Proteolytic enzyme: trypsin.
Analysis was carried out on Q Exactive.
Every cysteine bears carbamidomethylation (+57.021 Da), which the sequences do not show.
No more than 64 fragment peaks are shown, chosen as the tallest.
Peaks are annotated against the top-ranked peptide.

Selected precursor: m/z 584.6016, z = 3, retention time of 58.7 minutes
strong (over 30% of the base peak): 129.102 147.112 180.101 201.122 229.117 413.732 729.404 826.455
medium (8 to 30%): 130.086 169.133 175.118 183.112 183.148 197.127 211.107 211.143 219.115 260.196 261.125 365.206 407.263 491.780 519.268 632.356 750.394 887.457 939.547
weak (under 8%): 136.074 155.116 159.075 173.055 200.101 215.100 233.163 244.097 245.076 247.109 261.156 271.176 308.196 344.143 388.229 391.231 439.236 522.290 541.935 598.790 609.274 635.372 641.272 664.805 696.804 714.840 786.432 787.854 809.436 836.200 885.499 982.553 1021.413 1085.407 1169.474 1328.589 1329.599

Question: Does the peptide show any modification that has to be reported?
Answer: Yes, the peptide is modified: oxidation on M2 and oxidation on M7.

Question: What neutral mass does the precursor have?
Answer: Computed: 1750.783 Da. Method: (m/z − 1.00728) × 3.

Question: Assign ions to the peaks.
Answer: 129.102: y1-H2O | 130.086: y1-NH3 | 147.112: y1 | 197.127: b2-CH4SO | 260.196: y2 | 261.125: b2 | 407.263: y3 | 522.290: y4 | 635.372: y5 | 664.805: y11-CH4SO^2 | 696.804: y11^2 | 750.394: y6 | 887.457: y7

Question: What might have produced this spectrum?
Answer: IM[+15.9949]VDENM[+15.9949]HDIDFLK
Match confidence: 99%
Likely also present: EVLPPLMVNR, 2+, precursor 584.33. Ions: 175.118: y1 | 229.117: b2 | 388.229: y3 | 519.268: y4 | 729.404: y6 | 826.455: y7